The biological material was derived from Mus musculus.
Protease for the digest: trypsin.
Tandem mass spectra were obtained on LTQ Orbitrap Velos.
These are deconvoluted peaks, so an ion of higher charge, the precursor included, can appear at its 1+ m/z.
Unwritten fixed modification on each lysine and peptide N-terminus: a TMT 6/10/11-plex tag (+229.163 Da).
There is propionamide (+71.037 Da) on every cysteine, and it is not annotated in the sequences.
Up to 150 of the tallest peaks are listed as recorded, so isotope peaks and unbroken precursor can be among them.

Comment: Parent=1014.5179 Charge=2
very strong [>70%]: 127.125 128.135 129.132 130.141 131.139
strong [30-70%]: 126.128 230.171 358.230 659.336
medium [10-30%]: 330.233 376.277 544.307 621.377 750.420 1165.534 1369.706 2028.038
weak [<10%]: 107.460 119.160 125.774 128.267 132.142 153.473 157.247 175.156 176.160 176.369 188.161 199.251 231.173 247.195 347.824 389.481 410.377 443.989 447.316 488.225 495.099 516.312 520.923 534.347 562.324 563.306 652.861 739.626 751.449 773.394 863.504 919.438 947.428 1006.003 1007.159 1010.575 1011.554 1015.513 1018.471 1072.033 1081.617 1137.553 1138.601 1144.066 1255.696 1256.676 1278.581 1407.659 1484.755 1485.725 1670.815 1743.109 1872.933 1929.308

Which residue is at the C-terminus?
Lysine, i.e. K.

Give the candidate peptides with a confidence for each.
* QWN[Deamidated]NCAFLESSAK, 0.99

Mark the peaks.
- reporter ion, 126.128
- reporter ion, 127.125
- reporter ion, 128.135
- reporter ion, 129.132
- reporter ion, 130.141
- reporter ion, 131.139
- reporter ion+i, 132.142
- intact tag, 230.171
- intact tag+i, 231.173
- a1, 330.233
- b1, 358.230
- y1, 376.277
- y2, 447.316
- a2, 516.312
- y3, 534.347
- b2, 544.307
- y4, 621.377
- b3, 659.336
- y5, 750.420
- y6, 863.504
- a5, 919.438
- b5, 947.428
- parent-NH3^2, 1006.003
- y7, 1010.575
- b6, 1018.471
- y8, 1081.617
- b7, 1165.534
- y10, 1369.706
- b9, 1407.659
- y12, 1670.815
- parent, 2028.038

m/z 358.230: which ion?
Peak m/z 358.230 -> b1: the first residue (Q), charge 1+.

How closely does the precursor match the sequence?
The deviation from the calculated m/z of 1014.5167 is +1.2 ppm.

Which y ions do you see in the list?
y1, y2, y3, y4, y5, y6, y7, y8, y10 and y12.

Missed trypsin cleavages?
Zero.